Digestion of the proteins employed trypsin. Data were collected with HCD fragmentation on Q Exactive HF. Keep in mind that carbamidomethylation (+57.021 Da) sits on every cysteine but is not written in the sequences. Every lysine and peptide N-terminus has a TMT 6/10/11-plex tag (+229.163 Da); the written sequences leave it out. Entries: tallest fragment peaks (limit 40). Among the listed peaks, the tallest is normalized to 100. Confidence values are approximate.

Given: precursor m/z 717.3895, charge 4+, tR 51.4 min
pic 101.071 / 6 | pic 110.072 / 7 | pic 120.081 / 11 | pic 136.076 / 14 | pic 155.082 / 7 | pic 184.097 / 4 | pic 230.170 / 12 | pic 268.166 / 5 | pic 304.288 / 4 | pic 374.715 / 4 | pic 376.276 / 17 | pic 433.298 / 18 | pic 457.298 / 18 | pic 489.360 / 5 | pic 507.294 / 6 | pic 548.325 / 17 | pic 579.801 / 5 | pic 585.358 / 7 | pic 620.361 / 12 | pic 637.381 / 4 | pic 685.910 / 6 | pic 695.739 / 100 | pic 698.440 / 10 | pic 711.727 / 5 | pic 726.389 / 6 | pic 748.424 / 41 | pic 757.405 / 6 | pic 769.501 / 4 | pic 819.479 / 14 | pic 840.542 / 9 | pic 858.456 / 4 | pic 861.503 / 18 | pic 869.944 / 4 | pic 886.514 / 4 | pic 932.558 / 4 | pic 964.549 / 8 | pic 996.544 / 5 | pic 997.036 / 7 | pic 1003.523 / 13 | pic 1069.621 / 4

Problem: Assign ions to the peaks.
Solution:
y1 +K 376.276
y2 +G 433.298
y3 +D 548.325
y6 +ASI 819.479
y7 +I 932.558
y8 +H 1069.621
y13^2 869.944
y16^2 +PGL 1003.523
b2 +QV 457.298
b3 +Y 620.361
b4 +Q 748.424
b5 +L 861.503
internal PG 155.082
internal LPG 268.166
Imm-Q 101.071
Imm-H 110.072
Imm-F 120.081
Imm-Y 136.076
cleaved tag 230.170

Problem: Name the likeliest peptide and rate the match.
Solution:
1) QVYQLPGLFCYAQHIASIDGK, very strong, 99%

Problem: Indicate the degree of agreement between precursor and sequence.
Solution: +1.2 ppm, based on a calculated m/z of 717.3886.

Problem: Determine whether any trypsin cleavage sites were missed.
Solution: No missed sites.